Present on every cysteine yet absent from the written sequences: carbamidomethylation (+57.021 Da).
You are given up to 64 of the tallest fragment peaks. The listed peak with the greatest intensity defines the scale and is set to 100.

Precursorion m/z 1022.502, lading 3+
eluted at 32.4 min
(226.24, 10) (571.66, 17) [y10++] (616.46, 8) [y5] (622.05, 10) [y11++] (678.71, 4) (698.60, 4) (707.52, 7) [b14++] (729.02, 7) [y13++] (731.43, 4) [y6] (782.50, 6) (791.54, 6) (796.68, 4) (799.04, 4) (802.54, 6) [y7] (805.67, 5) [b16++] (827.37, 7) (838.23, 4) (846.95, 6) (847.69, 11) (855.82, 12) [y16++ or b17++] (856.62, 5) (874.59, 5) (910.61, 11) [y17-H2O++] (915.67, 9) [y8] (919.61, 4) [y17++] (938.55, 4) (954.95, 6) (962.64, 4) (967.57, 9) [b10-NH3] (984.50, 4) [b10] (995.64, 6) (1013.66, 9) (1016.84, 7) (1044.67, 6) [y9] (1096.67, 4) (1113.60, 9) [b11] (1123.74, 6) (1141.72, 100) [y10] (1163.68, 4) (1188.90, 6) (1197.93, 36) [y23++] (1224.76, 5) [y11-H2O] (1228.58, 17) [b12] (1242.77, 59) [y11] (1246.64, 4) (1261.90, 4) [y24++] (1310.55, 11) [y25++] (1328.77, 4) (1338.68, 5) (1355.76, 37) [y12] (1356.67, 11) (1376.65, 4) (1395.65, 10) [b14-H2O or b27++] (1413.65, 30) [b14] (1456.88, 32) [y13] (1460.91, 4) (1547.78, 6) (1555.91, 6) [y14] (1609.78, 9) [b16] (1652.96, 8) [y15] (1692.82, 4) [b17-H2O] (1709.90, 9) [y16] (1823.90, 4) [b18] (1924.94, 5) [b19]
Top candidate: SDDEPKPGSAEDQGPVTITPELADRLAEK
Certainty: confident, 99%
Could also be: n/a
Theoretical neutral mass: 3064.4837 Da; Explained intensity: 75%; Cleavages seen: 18 of 28

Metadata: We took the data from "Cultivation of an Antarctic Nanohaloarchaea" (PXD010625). The proteins had been digested by trypsin. Mass spectrometer: Orbitrap Fusion Lumos. Fragment tolerance: 0.5 m/z.